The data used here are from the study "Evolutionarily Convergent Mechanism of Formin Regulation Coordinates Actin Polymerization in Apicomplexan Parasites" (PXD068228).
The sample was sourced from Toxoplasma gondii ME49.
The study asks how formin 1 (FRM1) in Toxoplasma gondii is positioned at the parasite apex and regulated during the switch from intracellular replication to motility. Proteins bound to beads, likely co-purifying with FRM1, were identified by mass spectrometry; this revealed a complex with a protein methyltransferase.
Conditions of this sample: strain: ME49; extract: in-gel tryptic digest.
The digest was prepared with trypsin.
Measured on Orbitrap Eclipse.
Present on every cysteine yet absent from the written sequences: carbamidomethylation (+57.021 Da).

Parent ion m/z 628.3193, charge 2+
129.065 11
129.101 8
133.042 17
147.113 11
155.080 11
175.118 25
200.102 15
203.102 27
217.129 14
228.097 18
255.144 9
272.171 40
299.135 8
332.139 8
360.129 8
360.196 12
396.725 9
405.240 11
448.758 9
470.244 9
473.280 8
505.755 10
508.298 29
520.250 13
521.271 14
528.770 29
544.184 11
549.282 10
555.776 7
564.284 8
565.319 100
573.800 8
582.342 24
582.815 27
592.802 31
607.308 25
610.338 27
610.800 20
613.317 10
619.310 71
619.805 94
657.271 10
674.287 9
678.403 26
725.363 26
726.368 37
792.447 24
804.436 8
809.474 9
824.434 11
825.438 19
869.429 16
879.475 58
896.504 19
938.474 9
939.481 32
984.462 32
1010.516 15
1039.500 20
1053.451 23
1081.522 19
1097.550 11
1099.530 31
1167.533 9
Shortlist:
  AGACSNLGPRPR	99%
PTMs: only the fixed ones
Elemental formula: C50H86N20O16S
Precursor mass error: -0.9 ppm
Explained intensity: 62%
Cleavages seen: 8 of 11
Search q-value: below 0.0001
Taxon: Toxoplasma gondii
Interpreted peaks:
129.065 11 b2
129.101 8 none
133.042 17 immonium C(cam)
147.113 11 none
155.080 11 int. GP
175.118 25 y1
200.102 15 b3
203.102 27 none
217.129 14 none
228.097 18 none
255.144 9 y2-NH3
272.171 40 y2
299.135 8 none
332.139 8 a4
360.129 8 b4
360.196 12 none
396.725 9 y7-NH3²⁺
405.240 11 y7²⁺
448.758 9 y8²⁺
470.244 9 none
473.280 8 none
505.755 10 none
508.298 29 y4-NH3
520.250 13 y9-NH3²⁺
521.271 14 none
528.770 29 y9²⁺
544.184 11 b6-NH3
549.282 10 none
555.776 7 y10-NH3²⁺
564.284 8 y10²⁺
565.319 100 y5-NH3
573.800 8 none
582.342 24 y5
582.815 27 none
592.802 31 y11²⁺
607.308 25 none
610.338 27 none
610.800 20 none
613.317 10 none
619.310 71 precursor-H2O²⁺
619.805 94 precursor-NH3²⁺
657.271 10 b7-NH3
674.287 9 b7
678.403 26 y6-NH3
725.363 26 none
726.368 37 none
792.447 24 y7-NH3
804.436 8 none
809.474 9 y7
824.434 11 none
825.438 19 none
869.429 16 none
879.475 58 y8-NH3
896.504 19 y8
938.474 9 none
939.481 32 none
984.462 32 b10
1010.516 15 none
1039.500 20 y9-NH3
1053.451 23 none
1081.522 19 b11
1097.550 11 none
1099.530 31 none
1167.533 9 none